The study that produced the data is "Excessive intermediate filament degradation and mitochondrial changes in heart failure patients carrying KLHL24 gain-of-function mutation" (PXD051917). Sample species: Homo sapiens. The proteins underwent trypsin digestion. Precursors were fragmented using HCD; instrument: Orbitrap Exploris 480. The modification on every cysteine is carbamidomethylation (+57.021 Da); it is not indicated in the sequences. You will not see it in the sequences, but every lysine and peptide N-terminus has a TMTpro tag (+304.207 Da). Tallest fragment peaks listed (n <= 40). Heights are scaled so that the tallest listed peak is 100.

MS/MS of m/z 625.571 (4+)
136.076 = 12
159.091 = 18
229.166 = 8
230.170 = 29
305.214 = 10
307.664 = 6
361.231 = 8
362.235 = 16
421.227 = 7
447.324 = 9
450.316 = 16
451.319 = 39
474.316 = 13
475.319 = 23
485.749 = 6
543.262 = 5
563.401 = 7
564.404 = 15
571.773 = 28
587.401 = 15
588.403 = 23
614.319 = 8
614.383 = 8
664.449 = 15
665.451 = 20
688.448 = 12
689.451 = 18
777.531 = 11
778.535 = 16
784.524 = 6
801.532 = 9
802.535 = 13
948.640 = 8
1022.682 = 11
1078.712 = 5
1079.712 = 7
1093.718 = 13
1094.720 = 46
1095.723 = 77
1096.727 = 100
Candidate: GHDLNEDGLVSWEEYK (almost certain, 99%)
Formula: C99[13C]14H169N23[15N]4O36 | Intensity explained: 23% | Bonds covered: 8 of 15 | From protein: Calumenin (CALU, O43852) | Location: 115-130 | Order not fixed by the main ion series: H2-D3, L4-N5, L9-E14
Peak identities:
136.076 = 12 = imm. Y
159.091 = 18 = imm. W
229.166 = 8 = unknown
230.170 = 29 = unknown
305.214 = 10 = whole tag
307.664 = 6 = b3²⁺
361.231 = 8 = unknown
362.235 = 16 = b1
421.227 = 7 = b5²⁺
447.324 = 9 = unknown
450.316 = 16 = unknown
451.319 = 39 = y1
474.316 = 13 = unknown
475.319 = 23 = unknown
485.749 = 6 = b6²⁺
543.262 = 5 = b7²⁺
563.401 = 7 = unknown
564.404 = 15 = unknown
571.773 = 28 = b8²⁺
587.401 = 15 = unknown
588.403 = 23 = unknown
614.319 = 8 = b3
614.383 = 8 = y2
664.449 = 15 = unknown
665.451 = 20 = unknown
688.448 = 12 = unknown
689.451 = 18 = unknown
777.531 = 11 = unknown
778.535 = 16 = unknown
784.524 = 6 = unknown
801.532 = 9 = unknown
802.535 = 13 = unknown
948.640 = 8 = unknown
1022.682 = 11 = unknown
1078.712 = 5 = unknown
1079.712 = 7 = unknown
1093.718 = 13 = unknown
1094.720 = 46 = unknown
1095.723 = 77 = unknown
1096.727 = 100 = unknown